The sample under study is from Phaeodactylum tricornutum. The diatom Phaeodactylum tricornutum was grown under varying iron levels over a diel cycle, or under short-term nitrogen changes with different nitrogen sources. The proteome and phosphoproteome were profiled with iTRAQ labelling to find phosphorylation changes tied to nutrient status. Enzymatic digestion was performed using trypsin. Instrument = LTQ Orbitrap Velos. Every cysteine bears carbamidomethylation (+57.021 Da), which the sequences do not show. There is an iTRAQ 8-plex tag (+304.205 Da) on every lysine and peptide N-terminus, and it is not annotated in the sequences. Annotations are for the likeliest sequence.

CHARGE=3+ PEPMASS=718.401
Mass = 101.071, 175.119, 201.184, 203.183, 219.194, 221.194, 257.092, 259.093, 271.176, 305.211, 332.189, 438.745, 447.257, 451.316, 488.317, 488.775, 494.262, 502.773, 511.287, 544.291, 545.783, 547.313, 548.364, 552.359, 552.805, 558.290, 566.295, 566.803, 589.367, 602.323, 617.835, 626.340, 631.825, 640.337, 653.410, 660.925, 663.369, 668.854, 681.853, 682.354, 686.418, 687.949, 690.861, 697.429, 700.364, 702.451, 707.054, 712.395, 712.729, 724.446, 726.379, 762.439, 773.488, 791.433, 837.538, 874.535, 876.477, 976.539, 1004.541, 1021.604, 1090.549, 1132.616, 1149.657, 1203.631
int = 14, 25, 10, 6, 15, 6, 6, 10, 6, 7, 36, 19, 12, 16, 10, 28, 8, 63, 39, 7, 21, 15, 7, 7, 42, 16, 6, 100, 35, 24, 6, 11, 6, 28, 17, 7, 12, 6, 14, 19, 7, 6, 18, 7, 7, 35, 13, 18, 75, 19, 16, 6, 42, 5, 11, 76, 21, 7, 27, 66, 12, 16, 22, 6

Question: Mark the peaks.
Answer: 175.12 [y1], 488.32 [y4], 589.37 [y5], 702.45 [y6], 773.49 [y7], 874.54 [y8], 1021.60 [y9], 1149.66 [y10], 663.37 [b3], 332.19 [b3++], 762.44 [b4], 876.48 [b5], 438.75 [b5++], 1004.54 [b6], 502.77 [b6++], 566.80 [b7++], 640.34 [b8++], 690.86 [b9++], 726.38 [b10++], 271.18 [y2-NH3], 494.26 [b6-NH3++], 558.29 [b7-NH3++], 631.83 [b8-NH3++], 681.85 [b9-H2O++], 682.35 [b9-NH3++], 976.54 [a6], 712.40 [prec-H2O+++], 712.73 [prec-NH3+++], 101.07 [Q immonium], 305.21 [tag ion]

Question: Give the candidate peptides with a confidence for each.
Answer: RSDVNQQFTALTTVLR
Estimated probability: 99%

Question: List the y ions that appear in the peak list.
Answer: y1, y4, y5, y6, y7, y8, y9 and y10.

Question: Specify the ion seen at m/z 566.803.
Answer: The ion at m/z 566.803 is b7++, corresponding to the first 7 residues (RSDVNQQ), charge 2+.